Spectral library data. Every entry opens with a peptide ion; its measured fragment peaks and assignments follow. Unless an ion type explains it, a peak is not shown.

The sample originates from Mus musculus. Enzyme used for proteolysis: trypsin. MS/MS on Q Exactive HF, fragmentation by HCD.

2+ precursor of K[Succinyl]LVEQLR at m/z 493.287
102.06 35 immonium E
175.12 27 y1
201.12 24 a1
314.21 99 a2
342.20 20 b2
416.26 16 y3
545.30 33 y4
644.37 100 y5
757.45 35 y6
Posterior probability: 0.99

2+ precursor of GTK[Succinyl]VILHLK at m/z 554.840
110.07 79 immonium H
129.10 76 y1-H2O
130.09 43 y1-NH3
131.08 37 a2
141.07 17 b2-H2O
147.11 69 y1
159.08 29 b2
260.20 66 y2
364.23 59 int. ILH
369.18 100 b3-H2O
387.19 44 b3
397.26 65 y3
463.30 24 int. VILH
475.81 17 y7++
510.34 42 y4
623.42 64 y5
722.49 72 y6
950.61 18 y7
Posterior probability: 0.99